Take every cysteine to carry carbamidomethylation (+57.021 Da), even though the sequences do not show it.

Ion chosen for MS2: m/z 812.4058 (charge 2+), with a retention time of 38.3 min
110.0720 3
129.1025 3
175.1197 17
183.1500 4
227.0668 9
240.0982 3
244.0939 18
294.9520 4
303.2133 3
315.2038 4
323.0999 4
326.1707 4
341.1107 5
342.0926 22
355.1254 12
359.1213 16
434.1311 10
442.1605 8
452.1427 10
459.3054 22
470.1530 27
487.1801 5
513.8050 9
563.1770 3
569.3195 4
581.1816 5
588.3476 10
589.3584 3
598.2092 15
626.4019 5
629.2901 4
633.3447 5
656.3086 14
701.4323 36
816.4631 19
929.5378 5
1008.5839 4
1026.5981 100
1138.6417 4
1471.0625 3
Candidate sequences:
1. [Gln->pyro-Glu]-QDDQQPLDLEGVKR (prob. 99%)
PTMs: cyclisation to pyroglutamate on the N-terminus; Chemical formula: C68H110N20O26; Calculated mass: 1622.7900 Da; Mass error: +4.3 ppm; Protein: Histone-lysine N-methyltransferase 2A (KMT2A, Q03164); Residues: 1700-1713; Organism: Homo sapiens; Measured neutral mass: 1622.797 Da; Stretches of unproven order: Q1-D2, G11-V12
Peaks accounted for: y1 = 175.1197; b2 = 227.0668; internal DQ = 244.0939; y2 = 303.2133; internal PLD = 326.1707; b3 = 342.0926; internal DDQ = 359.1213; a4 = 442.1605; b4-18 = 452.1427; y4 = 459.3054; b4 = 470.1530; internal DDQQ = 487.1801; y9^2 = 513.8050; y10-17^2 = 569.3195; b5-17 = 581.1816; y5 = 588.3476; b5 = 598.2092; y11-17^2 = 633.3447; y6 = 701.4323; y7 = 816.4631; y8 = 929.5378; y9-18 = 1008.5839; y9 = 1026.5981

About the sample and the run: The sample was obtained from Homo sapiens. Proteins were cut into peptides with trypsin. Tandem mass spectra were obtained by HCD.